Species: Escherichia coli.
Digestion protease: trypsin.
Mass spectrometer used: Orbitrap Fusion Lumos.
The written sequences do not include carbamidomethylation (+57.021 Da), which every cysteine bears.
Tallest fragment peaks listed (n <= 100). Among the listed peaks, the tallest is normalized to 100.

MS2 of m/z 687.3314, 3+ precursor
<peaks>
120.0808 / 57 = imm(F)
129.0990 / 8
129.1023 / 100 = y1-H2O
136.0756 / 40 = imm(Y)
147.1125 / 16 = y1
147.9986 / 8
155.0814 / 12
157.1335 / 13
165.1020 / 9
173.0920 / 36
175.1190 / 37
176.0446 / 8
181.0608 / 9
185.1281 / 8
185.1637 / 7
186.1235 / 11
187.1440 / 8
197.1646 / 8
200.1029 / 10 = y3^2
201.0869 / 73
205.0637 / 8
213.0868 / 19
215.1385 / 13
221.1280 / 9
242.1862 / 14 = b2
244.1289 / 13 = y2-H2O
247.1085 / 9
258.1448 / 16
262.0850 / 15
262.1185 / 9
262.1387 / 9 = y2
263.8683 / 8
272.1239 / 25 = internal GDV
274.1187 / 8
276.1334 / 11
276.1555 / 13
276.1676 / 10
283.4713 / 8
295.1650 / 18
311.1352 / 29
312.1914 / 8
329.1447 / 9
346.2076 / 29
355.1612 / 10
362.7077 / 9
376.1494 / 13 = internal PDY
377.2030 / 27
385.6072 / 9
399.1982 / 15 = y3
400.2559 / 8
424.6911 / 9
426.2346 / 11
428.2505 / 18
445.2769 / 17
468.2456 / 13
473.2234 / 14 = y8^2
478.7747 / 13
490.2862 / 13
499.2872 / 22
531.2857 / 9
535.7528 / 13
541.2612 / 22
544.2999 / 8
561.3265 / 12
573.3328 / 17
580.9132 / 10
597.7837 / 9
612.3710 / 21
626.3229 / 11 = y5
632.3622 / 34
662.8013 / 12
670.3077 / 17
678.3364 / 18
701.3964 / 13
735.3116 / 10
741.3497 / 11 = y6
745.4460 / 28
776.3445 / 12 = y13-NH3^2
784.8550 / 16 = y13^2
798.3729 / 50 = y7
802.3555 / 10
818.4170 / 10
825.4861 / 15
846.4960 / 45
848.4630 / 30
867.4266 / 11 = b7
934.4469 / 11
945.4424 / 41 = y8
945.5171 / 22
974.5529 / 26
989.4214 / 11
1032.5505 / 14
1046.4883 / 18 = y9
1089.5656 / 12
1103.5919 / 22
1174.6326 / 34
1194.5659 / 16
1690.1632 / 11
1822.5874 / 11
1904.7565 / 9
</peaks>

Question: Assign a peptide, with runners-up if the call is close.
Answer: IKYSPDYFTFGDVQHDK (prob. 0.99)

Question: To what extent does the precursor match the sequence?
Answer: Using the theoretical m/z of 687.3302, one obtains an error of +1.8 ppm.

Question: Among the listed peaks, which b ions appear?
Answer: b2 and b7.

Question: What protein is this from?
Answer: Glucans biosynthesis protein G (mdoG, P67556), residues 106 to 122.

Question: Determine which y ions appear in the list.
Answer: y1, y2, y3, y5, y6, y7, y8, y9 and y13.